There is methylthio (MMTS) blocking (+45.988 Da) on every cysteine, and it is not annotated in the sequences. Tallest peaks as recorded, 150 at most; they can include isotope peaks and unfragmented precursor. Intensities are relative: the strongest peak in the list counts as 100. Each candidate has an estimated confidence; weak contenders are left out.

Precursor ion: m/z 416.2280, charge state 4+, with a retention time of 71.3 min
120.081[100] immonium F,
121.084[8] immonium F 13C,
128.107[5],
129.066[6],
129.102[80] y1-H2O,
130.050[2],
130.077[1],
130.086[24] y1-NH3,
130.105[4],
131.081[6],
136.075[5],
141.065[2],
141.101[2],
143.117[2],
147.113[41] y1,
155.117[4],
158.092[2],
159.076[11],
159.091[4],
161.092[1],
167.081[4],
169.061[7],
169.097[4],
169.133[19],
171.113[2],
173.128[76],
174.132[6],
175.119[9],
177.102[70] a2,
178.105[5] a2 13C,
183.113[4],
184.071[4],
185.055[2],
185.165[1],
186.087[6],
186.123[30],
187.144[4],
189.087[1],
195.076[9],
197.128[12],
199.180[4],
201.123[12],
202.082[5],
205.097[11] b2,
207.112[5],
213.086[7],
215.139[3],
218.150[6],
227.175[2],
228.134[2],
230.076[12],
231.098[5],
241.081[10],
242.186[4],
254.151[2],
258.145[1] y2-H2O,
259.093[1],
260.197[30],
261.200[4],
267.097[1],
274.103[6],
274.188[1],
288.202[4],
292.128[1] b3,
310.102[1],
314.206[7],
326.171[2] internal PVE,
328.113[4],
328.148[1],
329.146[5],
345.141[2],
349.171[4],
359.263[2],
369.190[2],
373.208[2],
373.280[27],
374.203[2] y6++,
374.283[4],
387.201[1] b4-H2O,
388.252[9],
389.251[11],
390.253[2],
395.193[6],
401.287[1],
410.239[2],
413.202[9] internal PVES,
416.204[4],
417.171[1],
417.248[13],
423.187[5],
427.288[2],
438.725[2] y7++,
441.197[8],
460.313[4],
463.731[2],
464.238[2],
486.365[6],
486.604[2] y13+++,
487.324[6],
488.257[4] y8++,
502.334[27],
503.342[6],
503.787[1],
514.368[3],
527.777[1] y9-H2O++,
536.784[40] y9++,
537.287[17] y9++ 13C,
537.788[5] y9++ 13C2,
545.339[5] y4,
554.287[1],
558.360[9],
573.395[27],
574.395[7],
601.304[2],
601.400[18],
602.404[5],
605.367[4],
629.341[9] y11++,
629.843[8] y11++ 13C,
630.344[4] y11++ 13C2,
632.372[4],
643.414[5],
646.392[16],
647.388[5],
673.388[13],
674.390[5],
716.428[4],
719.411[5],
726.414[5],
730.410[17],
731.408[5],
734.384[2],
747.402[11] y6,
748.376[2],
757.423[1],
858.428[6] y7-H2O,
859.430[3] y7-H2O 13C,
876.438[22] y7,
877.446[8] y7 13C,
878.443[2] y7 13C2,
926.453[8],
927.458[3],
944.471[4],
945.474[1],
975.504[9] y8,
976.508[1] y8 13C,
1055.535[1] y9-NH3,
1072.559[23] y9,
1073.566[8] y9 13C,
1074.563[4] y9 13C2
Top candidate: GFSIGKPVESDRLEK (confidence 0.98)
Modified residues: none
Formula: C73H120N20O24
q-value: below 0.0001
Source protein: Putative uncharacterized protein YHR045W (YHR045W, P38775)
Protein's organism: Saccharomyces cerevisiae
Stretches of unproven order: G1-F2, G5-K6, S10-D11, R12-E14

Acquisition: The sample comes from Saccharomyces cerevisiae. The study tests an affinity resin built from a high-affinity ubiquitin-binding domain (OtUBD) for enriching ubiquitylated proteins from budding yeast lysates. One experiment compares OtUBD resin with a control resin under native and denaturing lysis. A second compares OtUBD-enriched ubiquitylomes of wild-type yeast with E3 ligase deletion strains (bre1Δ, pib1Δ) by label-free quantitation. Sample details: material: whole cell lysate, affinity pulldown eluate; medium: YPD; time: mid-exponential phase. The protease used was trypsin. The instrument was Q Exactive.